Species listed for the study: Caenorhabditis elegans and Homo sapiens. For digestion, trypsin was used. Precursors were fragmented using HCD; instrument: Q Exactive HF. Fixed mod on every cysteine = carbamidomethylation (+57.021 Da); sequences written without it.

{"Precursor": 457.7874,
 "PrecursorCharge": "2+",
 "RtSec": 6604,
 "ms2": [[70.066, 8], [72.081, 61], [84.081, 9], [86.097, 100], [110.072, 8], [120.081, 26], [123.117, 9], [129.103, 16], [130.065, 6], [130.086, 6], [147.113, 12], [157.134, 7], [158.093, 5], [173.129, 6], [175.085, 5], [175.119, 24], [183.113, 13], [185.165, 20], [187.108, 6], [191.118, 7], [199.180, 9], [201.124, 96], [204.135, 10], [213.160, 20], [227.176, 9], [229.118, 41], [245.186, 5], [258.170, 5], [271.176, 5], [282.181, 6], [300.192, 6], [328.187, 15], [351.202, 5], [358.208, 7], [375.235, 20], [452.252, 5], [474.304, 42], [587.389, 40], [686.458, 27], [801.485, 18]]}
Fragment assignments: imm(V) (72.081), imm(L/I) (86.097), y1-NH3 (158.093), y1 (175.119), int(VL-CO) (185.165), int(VS) (187.108), a2 (201.124), int(VL) (213.160), b2 (229.118), y2-NH3 (271.176), a3 (300.192), b3 (328.187), y3-NH3 (358.208), y3 (375.235), y4 (474.304), y5 (587.389), y6 (686.458), y7 (801.485)
Match: LDVLVSIR
Confidence: near certain, 99%
Molecular formula: C41H75N11O12
Theoretical neutral mass: 913.5597 Da
Bond coverage: 6 of 7
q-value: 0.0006
Protein: Protein linkin (lnkn-1, P30639)
Location: 102-109
Residues whose order the peaks leave open: S6-I7